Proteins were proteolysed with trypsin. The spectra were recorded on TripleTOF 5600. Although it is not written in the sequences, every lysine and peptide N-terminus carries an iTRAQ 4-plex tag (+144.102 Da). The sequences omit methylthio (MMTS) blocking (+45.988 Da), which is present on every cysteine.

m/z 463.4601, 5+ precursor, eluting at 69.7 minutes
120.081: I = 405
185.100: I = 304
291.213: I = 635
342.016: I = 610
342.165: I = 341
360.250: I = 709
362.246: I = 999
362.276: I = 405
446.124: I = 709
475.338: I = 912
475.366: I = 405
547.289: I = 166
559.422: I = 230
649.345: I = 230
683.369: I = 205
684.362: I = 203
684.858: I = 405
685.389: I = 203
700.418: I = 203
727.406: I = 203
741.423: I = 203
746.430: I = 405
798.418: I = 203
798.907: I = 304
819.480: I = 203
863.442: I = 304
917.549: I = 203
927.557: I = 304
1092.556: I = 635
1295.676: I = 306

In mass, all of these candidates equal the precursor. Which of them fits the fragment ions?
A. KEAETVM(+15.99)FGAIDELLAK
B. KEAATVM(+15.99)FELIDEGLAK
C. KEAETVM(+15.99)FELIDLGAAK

A
b and y ions matched in the spectrum: 10 for A, 3 for B and 6 for C.

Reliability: 0.99
Ions assigned: 291.213 is y(1) | 362.246 is y(2) | 475.338 is y(3) | 684.362 is y(11)++ | 746.430 is b(4) | 547.289 is b(7)++ | 649.345 is b(9)++ | 684.858 is b(10)++ | 798.907 is b(12)++ | 863.442 is b(13)++ | 927.557 is y(7)-H2O | 120.081 is F immonium